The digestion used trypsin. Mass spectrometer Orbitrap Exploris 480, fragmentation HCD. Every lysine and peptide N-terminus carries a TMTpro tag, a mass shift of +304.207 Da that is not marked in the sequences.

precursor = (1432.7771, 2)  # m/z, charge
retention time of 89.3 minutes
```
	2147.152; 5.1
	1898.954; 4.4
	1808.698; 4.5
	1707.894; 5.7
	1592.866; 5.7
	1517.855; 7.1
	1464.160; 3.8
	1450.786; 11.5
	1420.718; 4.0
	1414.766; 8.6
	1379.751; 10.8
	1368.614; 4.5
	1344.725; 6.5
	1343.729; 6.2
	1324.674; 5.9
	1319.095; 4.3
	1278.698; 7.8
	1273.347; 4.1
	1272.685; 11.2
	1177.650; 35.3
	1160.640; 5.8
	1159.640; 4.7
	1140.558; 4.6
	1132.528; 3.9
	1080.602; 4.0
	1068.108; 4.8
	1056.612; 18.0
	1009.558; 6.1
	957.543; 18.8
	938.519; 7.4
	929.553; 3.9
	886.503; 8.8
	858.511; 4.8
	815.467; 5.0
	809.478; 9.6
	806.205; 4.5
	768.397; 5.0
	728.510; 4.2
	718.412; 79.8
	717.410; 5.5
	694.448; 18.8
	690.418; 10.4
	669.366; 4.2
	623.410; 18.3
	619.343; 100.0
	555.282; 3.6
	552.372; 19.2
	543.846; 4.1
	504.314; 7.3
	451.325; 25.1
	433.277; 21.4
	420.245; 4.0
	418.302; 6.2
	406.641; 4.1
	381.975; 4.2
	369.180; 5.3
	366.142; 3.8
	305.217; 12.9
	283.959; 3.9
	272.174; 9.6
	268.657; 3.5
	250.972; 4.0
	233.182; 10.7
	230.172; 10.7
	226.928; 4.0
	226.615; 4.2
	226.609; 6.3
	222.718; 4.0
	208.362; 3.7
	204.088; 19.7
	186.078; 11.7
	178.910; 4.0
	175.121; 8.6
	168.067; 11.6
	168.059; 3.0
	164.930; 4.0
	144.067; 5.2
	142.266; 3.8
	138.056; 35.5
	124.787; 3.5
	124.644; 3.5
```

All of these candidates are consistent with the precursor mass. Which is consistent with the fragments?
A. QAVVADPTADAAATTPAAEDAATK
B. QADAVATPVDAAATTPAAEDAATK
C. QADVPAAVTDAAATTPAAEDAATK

Option: C; peptide: QADVPAAVTDAAATTPAAEDAATK. Matching the b and y ions to the spectrum gives 19 for A, 20 for B and 26 for C.

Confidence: firm
Peaks accounted for:
- whole tag, 305.217
- internal-PAAE, 369.180
- b1, 433.277
- y1, 451.325
- b2, 504.314
- y2, 552.372
- internal-PAAVTD, 555.282
- b3, 619.343
- y3, 623.410
- a4, 690.418
- y4, 694.448
- b4, 718.412
- y5, 809.478
- b5, 815.467
- a6, 858.511
- b6, 886.503
- a7, 929.553
- y6, 938.519
- b7, 957.543
- y7, 1009.558
- b8, 1056.612
- y8, 1080.602
- y9-H2O, 1159.640
- y9-H2O+i, 1160.640
- y9, 1177.650
- b10, 1272.685
- y10, 1278.698
- b11, 1343.729
- b11+i, 1344.725
- y11, 1379.751
- b12, 1414.766
- y12, 1450.786
- y14, 1592.866
- y15, 1707.894
- y20, 2147.152